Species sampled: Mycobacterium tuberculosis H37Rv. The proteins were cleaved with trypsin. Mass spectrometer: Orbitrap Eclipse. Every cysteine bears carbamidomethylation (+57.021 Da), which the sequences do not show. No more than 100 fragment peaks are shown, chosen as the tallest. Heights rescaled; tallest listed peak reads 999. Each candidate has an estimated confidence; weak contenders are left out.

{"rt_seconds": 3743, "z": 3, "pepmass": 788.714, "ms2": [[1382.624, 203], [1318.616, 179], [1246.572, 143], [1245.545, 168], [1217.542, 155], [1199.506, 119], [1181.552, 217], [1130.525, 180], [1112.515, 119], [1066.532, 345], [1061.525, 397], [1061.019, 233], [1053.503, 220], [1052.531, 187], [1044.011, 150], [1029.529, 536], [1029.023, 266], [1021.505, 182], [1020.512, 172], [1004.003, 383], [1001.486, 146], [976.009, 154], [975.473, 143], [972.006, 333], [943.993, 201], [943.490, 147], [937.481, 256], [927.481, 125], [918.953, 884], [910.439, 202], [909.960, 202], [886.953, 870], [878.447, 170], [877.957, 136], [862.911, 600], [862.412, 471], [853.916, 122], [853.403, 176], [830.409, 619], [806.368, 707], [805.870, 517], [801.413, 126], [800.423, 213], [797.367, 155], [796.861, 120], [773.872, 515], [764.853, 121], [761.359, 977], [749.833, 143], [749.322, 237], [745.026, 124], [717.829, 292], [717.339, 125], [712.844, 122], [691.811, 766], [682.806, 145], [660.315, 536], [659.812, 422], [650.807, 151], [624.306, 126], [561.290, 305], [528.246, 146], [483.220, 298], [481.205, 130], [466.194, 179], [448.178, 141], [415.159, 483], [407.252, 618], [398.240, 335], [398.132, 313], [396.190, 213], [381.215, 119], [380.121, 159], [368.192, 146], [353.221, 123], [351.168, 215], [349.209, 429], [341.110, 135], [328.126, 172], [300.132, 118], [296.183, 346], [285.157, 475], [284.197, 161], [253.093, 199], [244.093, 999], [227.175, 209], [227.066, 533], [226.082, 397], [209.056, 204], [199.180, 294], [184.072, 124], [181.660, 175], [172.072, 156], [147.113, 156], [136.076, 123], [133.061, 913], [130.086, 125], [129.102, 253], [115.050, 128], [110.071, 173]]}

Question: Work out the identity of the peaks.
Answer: b2 at 244.09 | y15(2+) at 918.95 | y15-CH4SO(2+) at 886.95 | y11(2+) at 691.81 | y13(2+) 13C at 806.37 | y14-CH4SO(2+) at 830.41 | y14(2+) 13C at 862.91 | y11-CH4SO(2+) 13C at 660.32 | y18-CH4SO(2+) 13C at 1029.53 | b2-NH3 at 227.07 | y13(2+) at 805.87 | y13-CH4SO(2+) at 773.87 | b4 at 415.16 | NGL internal at 285.16 | y14(2+) at 862.41 | y3 at 349.21 | y11-CH4SO(2+) at 659.81 | b2-H2O at 226.08 | y18(2+) 13C at 1061.53 | y17(2+) at 1004.00 | y9-CH4SO at 1066.53 | NGLL internal at 398.24 | y17-CH4SO(2+) at 972.01 | b4-NH3 at 398.13 | y5 at 561.29 | y18-CH4SO(2+) at 1029.02 | y8-CH4SO at 937.48 | y1-H2O at 129.10 | y12(2+) at 749.32 | y18(2+) at 1061.02 | y10-CH4SO at 1181.55 | y7-CH4SO at 800.42 | y11 at 1382.62 | y15-NH3(2+) at 910.44 | y9 at 1130.53 | y11-CH4SO at 1318.62 | y14-H2O(2+) at 853.40 | H immonium at 110.07 | y10 at 1245.55 | GLL internal at 284.20 | y1 at 147.11 | y13-H2O(2+) 13C at 797.37 | b5 at 528.25 | y8 at 1001.49 | y11-H2O(2+) at 682.81 | b3-NH3 at 341.11 | LDHD internal at 481.21 | b6-NH3 at 624.31 | y1-NH3 at 130.09 | y13-H2O(2+) at 796.86 | y9-H2O at 1112.52 | QNG internal at 300.13

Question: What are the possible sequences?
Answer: DQNGLLILDHDEHM(ox)RPDTTK (very strong, 99%)

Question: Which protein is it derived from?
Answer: Putative acyltransferase Rv0859 (fadA, O53871), residues 196 to 215.